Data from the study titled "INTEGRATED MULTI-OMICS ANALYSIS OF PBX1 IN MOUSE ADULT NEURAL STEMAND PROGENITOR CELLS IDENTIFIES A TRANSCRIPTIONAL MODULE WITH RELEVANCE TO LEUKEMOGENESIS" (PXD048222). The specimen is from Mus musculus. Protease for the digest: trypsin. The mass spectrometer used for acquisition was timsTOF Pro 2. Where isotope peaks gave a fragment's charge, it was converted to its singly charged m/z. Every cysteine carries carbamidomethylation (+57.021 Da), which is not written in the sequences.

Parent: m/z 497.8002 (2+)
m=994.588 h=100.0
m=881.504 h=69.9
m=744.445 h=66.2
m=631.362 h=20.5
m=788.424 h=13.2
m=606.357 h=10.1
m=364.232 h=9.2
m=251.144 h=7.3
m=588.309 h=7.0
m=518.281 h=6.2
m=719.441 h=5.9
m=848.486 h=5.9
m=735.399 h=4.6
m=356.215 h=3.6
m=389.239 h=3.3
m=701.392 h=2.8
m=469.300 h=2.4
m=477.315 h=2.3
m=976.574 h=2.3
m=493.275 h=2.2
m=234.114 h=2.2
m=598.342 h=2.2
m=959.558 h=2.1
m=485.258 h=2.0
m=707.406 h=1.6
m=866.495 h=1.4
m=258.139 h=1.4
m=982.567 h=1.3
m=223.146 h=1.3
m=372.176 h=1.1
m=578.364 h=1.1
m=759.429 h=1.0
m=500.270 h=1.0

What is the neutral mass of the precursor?
Result 993.586 Da; calc: (m/z − 1.00728) × 2.

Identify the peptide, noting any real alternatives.
IHLLELEK
Match confidence: 98%
Close rivals: n/a

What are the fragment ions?
internal LLE 356.22, b3 364.23, internal ELE 372.18, y3 389.24, internal LLEL 469.30, b4 477.32, internal LELE 485.26, internal HLLE 493.28, y4-H2O 500.27, y4 518.28, a5 578.36, b5 606.36, y5 631.36, b6 719.44, y6 744.45, b7 848.49, y7 881.50, precursor 994.59

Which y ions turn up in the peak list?
y3, y4, y5, y6 and y7.